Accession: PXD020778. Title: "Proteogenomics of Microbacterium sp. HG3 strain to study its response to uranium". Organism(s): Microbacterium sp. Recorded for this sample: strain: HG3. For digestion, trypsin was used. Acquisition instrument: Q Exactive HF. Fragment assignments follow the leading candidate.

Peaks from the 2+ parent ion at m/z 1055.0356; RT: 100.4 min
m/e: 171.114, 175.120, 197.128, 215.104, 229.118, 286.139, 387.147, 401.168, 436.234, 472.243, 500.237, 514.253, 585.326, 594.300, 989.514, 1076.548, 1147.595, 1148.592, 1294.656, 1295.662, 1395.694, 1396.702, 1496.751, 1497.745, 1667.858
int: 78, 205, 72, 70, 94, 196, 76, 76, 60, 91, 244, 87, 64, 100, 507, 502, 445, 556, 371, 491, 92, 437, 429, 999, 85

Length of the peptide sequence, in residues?
Peptide length = 20 residues.

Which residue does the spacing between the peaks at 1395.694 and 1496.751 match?
They sit 101.057 apart, and that matches threonine (T) (residue mass 101.048).

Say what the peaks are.
175.120 y_1+, 436.234 y_3+, 594.300 y_5+, 989.514 y_9+, 1076.548 y_10+, 1147.595 y_11+, 1294.656 y_12+, 1395.694 y_13+, 1496.751 y_14+, 229.118 b_2+, 500.237 b_5+, 1497.745 b_15-H2O+, 472.243 a_5+, 171.114 GI internal, 215.104 DV internal, 286.139 DGI internal, 1148.592 y_11+ 13C, 1295.662 y_12+ 13C

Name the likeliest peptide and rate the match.
#1 IDVDGITTFASPNALSAFNR 85%
#2 LDVDGITTFASPNALSAFNR 10%

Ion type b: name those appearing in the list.
b2 and b5.